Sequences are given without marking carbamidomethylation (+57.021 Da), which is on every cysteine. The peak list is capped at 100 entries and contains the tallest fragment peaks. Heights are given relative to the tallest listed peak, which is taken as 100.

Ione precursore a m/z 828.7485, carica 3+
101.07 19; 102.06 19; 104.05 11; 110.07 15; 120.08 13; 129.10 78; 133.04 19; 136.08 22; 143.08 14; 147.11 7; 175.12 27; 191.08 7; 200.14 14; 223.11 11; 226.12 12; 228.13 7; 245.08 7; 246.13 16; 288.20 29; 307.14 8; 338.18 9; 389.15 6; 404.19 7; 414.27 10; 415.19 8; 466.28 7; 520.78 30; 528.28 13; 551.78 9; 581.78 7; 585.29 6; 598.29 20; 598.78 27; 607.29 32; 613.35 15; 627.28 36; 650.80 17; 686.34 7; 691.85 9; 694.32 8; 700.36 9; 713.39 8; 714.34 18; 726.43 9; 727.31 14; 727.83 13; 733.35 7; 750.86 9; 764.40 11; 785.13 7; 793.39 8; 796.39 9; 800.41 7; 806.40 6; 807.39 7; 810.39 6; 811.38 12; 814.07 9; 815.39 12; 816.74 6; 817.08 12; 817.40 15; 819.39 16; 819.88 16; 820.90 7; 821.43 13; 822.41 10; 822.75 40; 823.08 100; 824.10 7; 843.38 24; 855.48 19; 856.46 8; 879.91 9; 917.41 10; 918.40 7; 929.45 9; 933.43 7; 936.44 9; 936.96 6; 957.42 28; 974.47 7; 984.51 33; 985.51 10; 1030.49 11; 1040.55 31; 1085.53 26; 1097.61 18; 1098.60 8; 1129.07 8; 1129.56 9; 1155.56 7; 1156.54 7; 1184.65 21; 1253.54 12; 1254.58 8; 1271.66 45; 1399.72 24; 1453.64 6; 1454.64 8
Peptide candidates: {"REEIGEENKQSSLEEIFKYR": "confident, 99%"}
Modifications: none; Error: -2.2 ppm; Share of listed intensity explained: 51%; Measured neutral mass: 2483.224 Da; Order taken from the database: R1-E3
Peak identities: {"101.07": "imm Q", "102.06": "imm E", "120.08": "imm F", "136.08": "imm Y", "175.12": "y1", "338.18": "y2", "415.19": "b3", "466.28": "y3", "528.28": "b4", "585.29": "b5", "598.29": "b10-18^2", "598.78": "b10-17^2", "607.29": "b10^2", "613.35": "y4", "650.80": "b11^2", "691.85": "y11-17^2", "694.32": "b12^2", "700.36": "y11^2", "714.34": "b6", "726.43": "y5", "750.86": "b13^2", "764.40": "y12^2", "806.40": "b14-18^2", "815.39": "b14^2", "821.43": "y13^2", "822.75": "p-18^3", "823.08": "p-17^3", "843.38": "b7", "855.48": "y6", "879.91": "b15^2", "936.44": "b16^2", "957.42": "b8", "984.51": "y7", "1085.53": "b9", "1097.61": "y8", "1155.56": "b19^2", "1184.65": "y9", "1271.66": "y10", "1399.72": "y11"}

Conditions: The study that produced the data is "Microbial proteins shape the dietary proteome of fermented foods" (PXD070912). The digestion used trypsin. Fragmentation by HCD; spectra measured on Orbitrap Exploris 480.